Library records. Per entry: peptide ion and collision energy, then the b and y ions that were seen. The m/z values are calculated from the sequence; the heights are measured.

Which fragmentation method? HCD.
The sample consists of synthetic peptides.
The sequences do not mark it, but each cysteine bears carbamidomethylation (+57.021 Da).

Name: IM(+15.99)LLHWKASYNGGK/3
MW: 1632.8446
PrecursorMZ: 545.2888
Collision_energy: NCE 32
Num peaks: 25
131.081 3 y3++
147.113 25 y1+
204.134 8 y2+
261.127 26 b2+
261.156 14 y3+
374.211 19 b3+
375.199 11 y4+
412.717 5 y8++
469.768 3 b7++
487.295 7 b4+
505.756 7 y9++
538.262 8 y5+
574.286 50 y10++
624.354 7 b5+
625.294 23 y6+
630.334 3 b10++
630.828 20 y11++
687.370 63 y12++
696.331 55 y7+
715.866 8 b12++
760.888 100 y13++
824.426 30 y8+
1010.505 26 y9+
1147.564 10 y10+
1260.648 3 y11+

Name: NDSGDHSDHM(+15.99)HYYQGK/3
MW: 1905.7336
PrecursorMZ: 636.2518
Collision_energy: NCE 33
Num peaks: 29
147.113 45 y1+
204.134 71 y2+
230.077 100 b2+
317.109 10 b3+
332.193 30 y3+
398.193 27 y6++
471.711 20 y7++
483.171 17 b9++
495.256 49 y4+
540.240 41 y8++
556.689 7 b10++
597.753 4 y9++
626.216 10 b6+
641.269 19 y10++
658.320 50 y5+
706.750 8 b12++
709.799 32 y11++
767.312 11 y12++
788.281 6 b13++
795.378 46 y6+
795.823 31 y13++
828.275 16 b8+
839.339 65 y14++
880.821 5 b15++
896.853 20 y15++
942.414 8 y7+
965.334 7 b9+
1079.473 6 y8+
1281.532 4 y10+

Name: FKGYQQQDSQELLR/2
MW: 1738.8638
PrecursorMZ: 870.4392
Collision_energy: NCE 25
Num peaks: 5
276.171 33 b2+
745.420 67 y6+
796.905 33 y13++
1116.564 33 y9+
1464.708 100 y12+

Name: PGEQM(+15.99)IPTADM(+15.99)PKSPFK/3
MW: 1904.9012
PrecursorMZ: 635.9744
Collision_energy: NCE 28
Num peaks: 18
147.113 67 y1+
155.081 22 b2+
284.124 22 b3+
352.211 22 y6++
412.183 22 b4+
425.728 22 y7++
478.266 22 y4+
559.218 44 b5+
617.810 100 y11++
672.302 100 b6+
674.352 11 y12++
703.414 56 y6+
747.870 11 y13++
758.345 33 b14++
880.405 22 b16++
904.932 11 y16++
1056.467 22 b10+
1234.614 22 y11+

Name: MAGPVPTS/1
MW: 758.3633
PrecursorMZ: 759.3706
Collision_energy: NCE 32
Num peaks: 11
203.085 2 b2+
207.098 6 y2+
260.106 8 b3+
304.150 100 y3+
357.159 9 b4+
403.219 2 y4+
456.228 26 b5+
500.271 4 y5+
553.280 2 b6+
557.293 6 y6+
654.328 3 b7+

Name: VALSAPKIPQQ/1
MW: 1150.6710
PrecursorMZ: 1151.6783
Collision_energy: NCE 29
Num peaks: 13
284.197 1 b3+
371.229 1 b4+
372.188 21 y3+
442.266 7 b5+
485.272 5 y4+
539.319 1 b6+
667.414 14 b7+
710.420 22 y6+
780.498 100 b8+
781.457 3 y7+
868.489 2 y8+
877.551 2 b9+
1005.609 4 b10+

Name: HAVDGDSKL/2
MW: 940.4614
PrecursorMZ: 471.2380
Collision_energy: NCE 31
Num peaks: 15
132.102 6 y1+
209.103 100 b2+
260.197 15 y2+
308.172 26 b3+
347.229 22 y3+
405.691 4 b8++
423.199 15 b4+
480.220 9 b5+
519.277 8 y5+
595.247 46 b6+
634.304 18 y6+
682.279 28 b7+
733.373 20 y7+
804.410 13 y8+
810.374 4 b8+

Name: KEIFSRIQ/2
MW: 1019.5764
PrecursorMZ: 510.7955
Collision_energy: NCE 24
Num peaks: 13
147.076 31 y1+
258.145 12 b2+
260.160 4 y2+
371.229 22 b3+
381.219 4 b6++
416.262 2 y3+
437.761 11 b7++
503.294 22 y4+
518.297 8 b4+
650.362 58 y5+
761.430 2 b6+
763.446 93 y6+
892.489 100 y7+

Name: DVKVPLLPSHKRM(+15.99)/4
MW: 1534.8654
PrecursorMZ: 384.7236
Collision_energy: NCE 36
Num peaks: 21
166.053 2 y1+
215.103 3 b2+
257.803 5 y6+++
270.163 2 b5++
294.158 21 y4++
322.154 5 y2+
337.674 21 y5++
343.198 9 b3+
365.543 4 y9+++
386.200 100 y6++
441.264 1 y11+++
442.266 44 b4+
442.742 19 y7++
450.249 11 y3+
499.284 2 y8++
539.319 11 b5+
547.811 4 y9++
587.308 7 y4+
652.403 12 b6+
674.340 9 y5+
771.393 7 y6+

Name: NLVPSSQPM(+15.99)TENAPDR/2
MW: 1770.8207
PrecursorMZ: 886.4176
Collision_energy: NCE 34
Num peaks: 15
175.119 23 y1+
228.134 100 b2+
327.203 65 b3+
387.199 16 y3+
458.236 9 y4+
523.732 12 y9++
572.279 18 y5+
701.321 7 y6+
723.320 19 y13++
802.369 12 y7+
1046.457 72 y9+
1174.516 9 y10+
1261.548 7 y11+
1348.580 9 y12+
1445.633 68 y13+

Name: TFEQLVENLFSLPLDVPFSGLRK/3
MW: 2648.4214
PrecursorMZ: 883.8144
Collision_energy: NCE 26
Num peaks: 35
249.123 56 b2+
378.166 22 b3+
402.740 16 y7++
473.319 3 y4+
506.225 27 b4+
509.788 3 y9++
560.352 6 y5+
614.856 55 y11++
619.309 30 b5+
671.398 9 y12++
707.420 3 y6+
714.914 14 y13++
718.377 15 b6+
788.448 32 y14++
804.473 71 y7+
844.990 13 y15++
847.420 4 b7+
902.012 36 y16++
903.541 31 y8+
961.463 7 b8+
966.533 78 y17++
1016.067 100 y18++
1018.568 12 y9+
1072.609 59 y19++
1074.547 12 b9+
1131.652 5 y10+
1136.639 33 y20++
1201.160 54 y21++
1221.615 3 b10+
1228.705 99 y11+
1308.647 2 b11+
1341.789 7 y12+
1421.731 2 b12+
1428.821 14 y13+
1575.889 6 y14+